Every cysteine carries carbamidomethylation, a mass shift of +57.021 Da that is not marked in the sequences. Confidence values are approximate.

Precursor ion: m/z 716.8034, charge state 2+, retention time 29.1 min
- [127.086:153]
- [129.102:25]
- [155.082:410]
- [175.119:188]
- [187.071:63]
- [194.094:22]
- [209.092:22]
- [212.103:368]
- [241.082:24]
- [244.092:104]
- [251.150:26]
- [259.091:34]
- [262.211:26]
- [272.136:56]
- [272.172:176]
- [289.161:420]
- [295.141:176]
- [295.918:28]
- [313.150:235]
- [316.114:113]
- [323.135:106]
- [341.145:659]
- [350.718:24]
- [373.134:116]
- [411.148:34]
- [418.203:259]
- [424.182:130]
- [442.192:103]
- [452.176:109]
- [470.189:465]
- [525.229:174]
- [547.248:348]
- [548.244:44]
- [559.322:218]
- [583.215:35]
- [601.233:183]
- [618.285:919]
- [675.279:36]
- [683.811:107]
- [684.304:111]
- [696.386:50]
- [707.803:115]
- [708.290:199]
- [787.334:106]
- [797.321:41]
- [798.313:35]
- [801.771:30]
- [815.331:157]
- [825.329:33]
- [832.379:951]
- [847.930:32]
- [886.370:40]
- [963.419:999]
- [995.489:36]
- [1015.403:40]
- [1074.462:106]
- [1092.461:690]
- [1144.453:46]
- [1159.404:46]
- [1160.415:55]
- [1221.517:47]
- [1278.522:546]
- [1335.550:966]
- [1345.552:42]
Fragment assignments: 175.119 y1 +R, 289.161 y2 +N, 418.203 y3 +E, 547.248 y4 +E, 618.285 y5 +A, 832.379 y7 +DV, 963.419 y8 +M, 1092.461 y9 +E, 1278.522 y11 +GE, 1335.550 y12 +G, 155.082 b2 +PG, 212.103 b3 +G, 341.145 b4 +E, 470.189 b5 +E, 601.233 b6 +M, 815.331 b8 +DV, 886.370 b9 +A, 1015.403 b10 +E, 1144.453 b11 +E, 272.136 y2-NH3, 1074.462 y9-H2O, 194.094 b3-H2O, 323.135 b4-H2O, 452.176 b5-H2O, 583.215 b6-H2O, 797.321 b8-H2O, 127.086 a2, 313.150 a4, 442.192 a5, 787.334 a8, 707.803 precursor-H2O++, 708.290 precursor-NH3++, 187.071 int. GE, 241.082 int. EE-H2O, 244.092 int. EN, 259.091 int. EE, 316.114 int. GEE, 373.134 int. EEN
Peptide matches:
* PGGEEMDVAEENR - 99%
PTMs: none
Calculated monoisotopic mass: 1431.5936 Da
Explained intensity: 86%
Bond coverage: 11 of 12
Protein: Testis-specific Y-encoded-like protein 6 (TSPYL6, Q8N831)
Residues: 166-178
Taxon: Homo sapiens
Order taken from the database: D7-V8

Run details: Organism: Homo sapiens. The enzyme used for digestion was trypsin. Fragmentation | HCD.